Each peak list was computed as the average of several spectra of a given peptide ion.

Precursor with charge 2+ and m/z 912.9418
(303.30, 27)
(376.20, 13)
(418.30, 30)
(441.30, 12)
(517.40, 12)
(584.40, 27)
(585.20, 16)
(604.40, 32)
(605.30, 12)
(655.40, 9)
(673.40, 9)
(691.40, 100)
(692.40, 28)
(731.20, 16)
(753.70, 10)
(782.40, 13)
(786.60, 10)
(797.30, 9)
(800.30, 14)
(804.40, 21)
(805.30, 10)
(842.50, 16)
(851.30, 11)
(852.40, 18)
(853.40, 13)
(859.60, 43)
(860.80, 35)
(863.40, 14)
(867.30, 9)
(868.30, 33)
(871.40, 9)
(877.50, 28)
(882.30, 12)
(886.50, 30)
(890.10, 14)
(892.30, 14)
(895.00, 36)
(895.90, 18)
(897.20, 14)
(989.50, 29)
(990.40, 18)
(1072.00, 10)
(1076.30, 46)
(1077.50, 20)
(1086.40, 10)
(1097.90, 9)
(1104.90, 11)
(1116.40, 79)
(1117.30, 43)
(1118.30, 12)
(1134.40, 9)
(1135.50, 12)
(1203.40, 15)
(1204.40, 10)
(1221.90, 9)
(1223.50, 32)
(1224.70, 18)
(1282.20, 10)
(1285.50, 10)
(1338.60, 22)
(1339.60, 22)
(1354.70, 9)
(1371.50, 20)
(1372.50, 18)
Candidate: EPFIDFSANISSVDQR - confident
Formula: C80H121N21O28
Share of listed intensity explained: 51%
Backbone bonds with an ion: 10 of 15
Species: Schizosaccharomyces pombe
Order not fixed by the main ion series: E1-I4, A8-N9, Q15-R16
Identified fragments: 691.40 [y6+] | 1116.40 [b10-H2O+] | 1076.30 [y10+] | 1117.30 [b10-H2O+ iso1] | 1223.50 [y11+] | 604.40 [y5+] | 418.30 [y3+] | 989.50 [y9+] | 692.40 [y6+ iso1] | 303.30 [y2+] | 584.40 [b5-H2O+] | 1338.60 [y12+] | 1339.60 [y12+ iso1] | 804.40 [y7+] | 1077.50 [y10+ iso1] | 1224.70 [y11+ iso1] | 990.40 [y9+ iso1] | 731.20 [b6-H2O+] | 605.30 [y5+ iso1] | 517.40 [y4+] | 805.30 [y7+ iso1] | 673.40 [y6-H2O+] | 1134.40 [b10+]

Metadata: The origin of the sample is Schizosaccharomyces pombe. Fragment ions were generated by CID. The fragment scans are low resolution (about ±0.5 m/z).